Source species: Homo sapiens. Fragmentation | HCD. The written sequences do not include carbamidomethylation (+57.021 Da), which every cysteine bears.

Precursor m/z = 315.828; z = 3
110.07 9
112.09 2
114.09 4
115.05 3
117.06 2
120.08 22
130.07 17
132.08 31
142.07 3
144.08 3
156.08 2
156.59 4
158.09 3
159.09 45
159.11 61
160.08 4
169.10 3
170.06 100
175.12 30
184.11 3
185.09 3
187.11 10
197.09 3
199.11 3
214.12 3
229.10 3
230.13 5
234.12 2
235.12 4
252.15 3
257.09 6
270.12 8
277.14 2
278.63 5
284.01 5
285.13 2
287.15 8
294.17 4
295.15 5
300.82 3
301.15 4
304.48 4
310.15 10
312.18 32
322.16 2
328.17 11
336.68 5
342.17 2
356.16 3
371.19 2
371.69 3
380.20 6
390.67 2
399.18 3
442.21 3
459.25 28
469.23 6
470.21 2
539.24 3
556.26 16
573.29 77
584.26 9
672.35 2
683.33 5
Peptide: WSVNFHR (99%)
Modifications: none
Chemical formula: C44H60N14O10
Calculated monoisotopic mass: 944.4617 Da
Cleavages seen: 6 of 6
Source protein: Fizzy-related protein homolog (FZR1, Q9UM11)
Position in protein: 57-63
Precursor neutral mass: 944.462 Da
Order not shown by the fragments: none
Ions assigned: 175.12 (y1); 312.18 (y2); 156.59 (y2++); 459.25 (y3); 230.13 (y3++); 573.29 (y4); 287.15 (y4++); 672.35 (y5); 336.68 (y5++); 380.20 (y6++); 158.09 (y1-NH3); 294.17 (y2-H2O); 295.15 (y2-NH3); 442.21 (y3-NH3); 556.26 (y4-NH3); 278.63 (y4-NH3++); 328.17 (y5-NH3++); 371.19 (y6-H2O++); 371.69 (y6-NH3++); 470.21 (b4-NH3); 310.15 (p-NH3+++); 159.11 (int. SV-CO); 169.10 (int. SV-H2O); 187.11 (int. SV); 214.12 (int. VN); 285.13 (int. FH); 301.15 (int. SVN); 399.18 (int. NFH); 110.07 (Imm-H); 112.09 (Imm-R-NH3); 120.08 (Imm-F); 159.09 (Imm-W)